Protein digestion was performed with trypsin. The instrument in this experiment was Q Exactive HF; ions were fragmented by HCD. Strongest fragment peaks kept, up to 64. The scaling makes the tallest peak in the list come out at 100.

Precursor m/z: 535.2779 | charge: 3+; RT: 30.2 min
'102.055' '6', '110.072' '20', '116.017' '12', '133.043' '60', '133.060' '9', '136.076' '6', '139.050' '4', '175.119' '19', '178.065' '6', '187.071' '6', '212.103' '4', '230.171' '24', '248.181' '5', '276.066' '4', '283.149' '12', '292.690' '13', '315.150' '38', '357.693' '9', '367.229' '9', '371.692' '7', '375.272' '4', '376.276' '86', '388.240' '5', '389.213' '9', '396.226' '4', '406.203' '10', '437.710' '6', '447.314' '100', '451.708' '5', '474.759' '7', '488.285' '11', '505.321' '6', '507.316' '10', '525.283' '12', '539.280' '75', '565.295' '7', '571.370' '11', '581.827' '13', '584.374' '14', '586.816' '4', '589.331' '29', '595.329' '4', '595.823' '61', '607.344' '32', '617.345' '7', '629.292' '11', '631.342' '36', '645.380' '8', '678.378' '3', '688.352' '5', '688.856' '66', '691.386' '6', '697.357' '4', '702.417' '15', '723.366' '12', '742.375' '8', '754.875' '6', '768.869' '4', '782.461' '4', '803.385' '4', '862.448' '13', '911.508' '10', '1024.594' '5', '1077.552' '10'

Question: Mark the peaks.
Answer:
| m/z | ion |
|---|---|
| 110.072 | imm H |
| 133.043 | imm C(cam) |
| 175.119 | y1 |
| 230.171 | intact tag |
| 315.150 | b3 2+ |
| 367.229 | b1 |
| 371.692 | b4 2+ |
| 389.213 | y3 |
| 451.708 | b5 2+ |
| 488.285 | y4 |
| 565.295 | b3-CH4SO |
| 589.331 | y5 |
| 629.292 | b3 |
| 678.378 | b4-CH4SO |
| 702.417 | y6 |
| 742.375 | b4 |
| 862.448 | y7 |

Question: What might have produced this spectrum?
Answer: [TMT6plex]-HM[Oxidation]DLC[Carbamidomethyl]LTVVDR 0.99

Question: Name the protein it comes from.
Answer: Polypeptide N-acetylgalactosaminyltransferase (Galnt2, D3ZFD2), residues 569 to 579.

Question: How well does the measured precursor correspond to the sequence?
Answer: Computed m/z 535.2760, giving +3.6 ppm error.